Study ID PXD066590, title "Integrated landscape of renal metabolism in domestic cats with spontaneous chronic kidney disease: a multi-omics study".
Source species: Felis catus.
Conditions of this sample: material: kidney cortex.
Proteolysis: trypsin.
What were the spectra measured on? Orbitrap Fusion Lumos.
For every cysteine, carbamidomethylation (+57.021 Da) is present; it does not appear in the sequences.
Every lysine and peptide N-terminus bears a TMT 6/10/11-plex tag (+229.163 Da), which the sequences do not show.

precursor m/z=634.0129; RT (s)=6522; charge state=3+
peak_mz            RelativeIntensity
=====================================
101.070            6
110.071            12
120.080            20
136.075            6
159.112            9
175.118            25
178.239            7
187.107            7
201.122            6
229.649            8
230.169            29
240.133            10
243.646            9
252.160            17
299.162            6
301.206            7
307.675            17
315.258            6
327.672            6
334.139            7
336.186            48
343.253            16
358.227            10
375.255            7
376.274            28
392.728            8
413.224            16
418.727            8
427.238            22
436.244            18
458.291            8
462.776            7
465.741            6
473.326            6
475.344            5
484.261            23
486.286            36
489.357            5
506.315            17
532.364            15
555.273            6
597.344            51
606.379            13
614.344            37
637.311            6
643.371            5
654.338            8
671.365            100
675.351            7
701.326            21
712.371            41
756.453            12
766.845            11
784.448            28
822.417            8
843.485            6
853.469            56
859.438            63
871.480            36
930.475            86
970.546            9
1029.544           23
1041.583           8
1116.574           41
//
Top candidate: AGQQGLSVAFDLATHR
Match confidence: very strong
Mods: only the fixed ones
Monoisotopic mass: 1899.0165 Da
Precursor error: +0.2 ppm
Bond coverage: 14 of 15
Peak annotations:
- y1, 175.12
- y3, 413.22
- y4, 484.26
- y5, 597.34
- y6, 712.37
- y7, 859.44
- y8, 930.48
- y8++, 465.74
- y9, 1029.54
- y10, 1116.57
- b1, 301.21
- b2, 358.23
- b3, 486.29
- b4, 614.34
- b5, 671.37
- b6, 784.45
- b7, 871.48
- b8, 970.55
- b9, 1041.58
- b5-NH3, 654.34
- b7-H2O, 853.47
- a3, 458.29
- a5, 643.37
- a6, 756.45
- a7, 843.49
- internal-SV-CO, 159.11
- internal-SV, 187.11
- internal-LS, 201.12
- internal-AFD, 334.14
- imm. Q, 101.07
- imm. H, 110.07
- imm. F, 120.08
- whole tag, 230.17